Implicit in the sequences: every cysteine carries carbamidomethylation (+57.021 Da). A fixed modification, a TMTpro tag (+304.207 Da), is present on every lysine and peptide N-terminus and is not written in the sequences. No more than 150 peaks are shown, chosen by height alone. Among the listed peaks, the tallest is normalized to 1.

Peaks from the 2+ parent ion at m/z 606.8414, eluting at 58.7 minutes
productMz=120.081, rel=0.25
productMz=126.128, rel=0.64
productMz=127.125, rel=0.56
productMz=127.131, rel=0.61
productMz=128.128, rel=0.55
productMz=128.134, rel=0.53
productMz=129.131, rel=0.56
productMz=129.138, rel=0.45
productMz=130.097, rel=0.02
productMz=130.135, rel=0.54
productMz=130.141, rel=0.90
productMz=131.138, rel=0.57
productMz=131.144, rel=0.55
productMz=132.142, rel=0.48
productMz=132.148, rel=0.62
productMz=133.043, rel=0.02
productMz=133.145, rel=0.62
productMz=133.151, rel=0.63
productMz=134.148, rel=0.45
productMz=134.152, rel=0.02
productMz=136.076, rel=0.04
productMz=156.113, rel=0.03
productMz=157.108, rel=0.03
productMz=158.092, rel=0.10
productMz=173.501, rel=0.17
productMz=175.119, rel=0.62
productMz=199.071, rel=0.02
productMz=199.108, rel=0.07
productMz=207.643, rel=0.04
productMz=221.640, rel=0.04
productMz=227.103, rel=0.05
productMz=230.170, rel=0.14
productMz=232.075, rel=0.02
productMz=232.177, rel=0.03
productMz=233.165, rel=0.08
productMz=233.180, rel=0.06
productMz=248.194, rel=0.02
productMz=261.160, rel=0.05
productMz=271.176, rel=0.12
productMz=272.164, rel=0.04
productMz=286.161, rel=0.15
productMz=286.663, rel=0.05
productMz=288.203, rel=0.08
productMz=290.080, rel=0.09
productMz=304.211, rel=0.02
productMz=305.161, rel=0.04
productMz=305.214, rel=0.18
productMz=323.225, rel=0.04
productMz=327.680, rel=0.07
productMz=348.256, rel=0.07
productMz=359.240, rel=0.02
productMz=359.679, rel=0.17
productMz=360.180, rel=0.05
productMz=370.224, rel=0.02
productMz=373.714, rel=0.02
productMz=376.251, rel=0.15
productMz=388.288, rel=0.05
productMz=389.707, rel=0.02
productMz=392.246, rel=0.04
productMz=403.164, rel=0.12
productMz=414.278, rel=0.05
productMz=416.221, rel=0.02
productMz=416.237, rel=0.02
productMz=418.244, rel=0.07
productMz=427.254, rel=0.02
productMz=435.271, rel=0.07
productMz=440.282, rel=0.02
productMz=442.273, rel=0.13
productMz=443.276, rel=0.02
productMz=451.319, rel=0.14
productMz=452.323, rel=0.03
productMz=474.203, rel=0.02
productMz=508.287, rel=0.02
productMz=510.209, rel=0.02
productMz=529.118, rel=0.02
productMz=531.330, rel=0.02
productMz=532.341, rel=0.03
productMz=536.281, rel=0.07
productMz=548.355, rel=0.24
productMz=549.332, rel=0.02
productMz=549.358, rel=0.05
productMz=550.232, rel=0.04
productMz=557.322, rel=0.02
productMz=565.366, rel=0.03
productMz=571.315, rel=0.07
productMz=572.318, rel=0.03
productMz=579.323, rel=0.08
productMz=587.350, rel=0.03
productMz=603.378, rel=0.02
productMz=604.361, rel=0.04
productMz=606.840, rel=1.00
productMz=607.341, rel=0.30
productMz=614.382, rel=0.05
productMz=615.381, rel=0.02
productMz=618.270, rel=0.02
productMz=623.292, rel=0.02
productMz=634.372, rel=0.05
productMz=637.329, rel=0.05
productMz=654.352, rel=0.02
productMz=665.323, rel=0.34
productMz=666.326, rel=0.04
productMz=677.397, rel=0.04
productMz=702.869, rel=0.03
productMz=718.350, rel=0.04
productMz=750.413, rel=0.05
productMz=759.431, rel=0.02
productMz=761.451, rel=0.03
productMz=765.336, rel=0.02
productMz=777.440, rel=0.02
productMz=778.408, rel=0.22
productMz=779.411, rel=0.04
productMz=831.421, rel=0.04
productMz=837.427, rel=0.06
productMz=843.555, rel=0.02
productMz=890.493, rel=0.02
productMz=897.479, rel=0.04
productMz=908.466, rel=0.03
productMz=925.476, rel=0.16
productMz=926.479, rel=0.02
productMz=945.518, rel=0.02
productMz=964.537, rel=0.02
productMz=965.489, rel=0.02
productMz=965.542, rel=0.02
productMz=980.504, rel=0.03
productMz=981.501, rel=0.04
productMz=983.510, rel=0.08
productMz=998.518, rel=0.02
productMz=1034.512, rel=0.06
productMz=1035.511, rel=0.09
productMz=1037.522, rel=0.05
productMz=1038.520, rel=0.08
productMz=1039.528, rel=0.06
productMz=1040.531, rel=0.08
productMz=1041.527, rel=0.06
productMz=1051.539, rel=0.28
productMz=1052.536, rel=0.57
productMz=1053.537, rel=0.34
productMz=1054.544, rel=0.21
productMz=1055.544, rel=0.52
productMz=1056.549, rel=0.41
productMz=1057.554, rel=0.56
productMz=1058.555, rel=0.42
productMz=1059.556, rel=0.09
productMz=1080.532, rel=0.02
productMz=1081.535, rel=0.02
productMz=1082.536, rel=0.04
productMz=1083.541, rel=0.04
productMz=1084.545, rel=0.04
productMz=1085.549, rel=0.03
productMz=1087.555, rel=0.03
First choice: ACELFLR
Probability correct: 0.99
Modifications: only the fixed ones | Molecular formula: C48[13C]7H90N12[15N]2O14S | Monoisotopic mass: 1211.6657 Da | Cleavages seen: 6 of 6 | Species: Rattus norvegicus | Precursor neutral mass: 1211.668 Da | Order not shown by the fragments: none
What each peak is:
120.081 → imm(F)
126.128 → reporter ion
127.125 → reporter ion
127.131 → reporter ion
128.128 → reporter ion
128.134 → reporter ion
129.131 → reporter ion
129.138 → reporter ion
130.135 → reporter ion
130.141 → reporter ion
131.138 → reporter ion
131.144 → reporter ion
132.142 → reporter ion
132.148 → reporter ion
133.043 → imm(C(cam))
133.145 → reporter ion
133.151 → reporter ion
134.148 → reporter ion
134.152 → reporter ion
157.108 → y(1)-H2O
158.092 → y(1)-NH3
175.119 → y(1)
271.176 → y(2)-NH3
288.203 → y(2)
305.214 → tag ion
348.256 → a(1)
376.251 → b(1)
403.164 → internal CEL
418.244 → y(3)-NH3
435.271 → y(3)
508.287 → a(2)
531.330 → y(4)-NH3
536.281 → b(2)
548.355 → y(4)
549.358 → y(4) iso1
550.232 → internal CELF
606.840 → parent++
607.341 → parent++ iso1
637.329 → a(3)
665.323 → b(3)
666.326 → b(3) iso1
677.397 → y(5)
750.413 → a(4)
778.408 → b(4)
779.411 → b(4) iso1
837.427 → y(6)
897.479 → a(5)
925.476 → b(5)
926.479 → b(5) iso1

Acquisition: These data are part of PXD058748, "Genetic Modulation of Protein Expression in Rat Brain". The biological material was derived from Rattus norvegicus. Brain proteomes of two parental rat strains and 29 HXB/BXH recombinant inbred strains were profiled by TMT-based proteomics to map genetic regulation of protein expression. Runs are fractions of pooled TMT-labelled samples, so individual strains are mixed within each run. Conditions of this sample: material: whole brain. enzyme=trypsin. Instrument used: Orbitrap Fusion. Fragmentation used: HCD.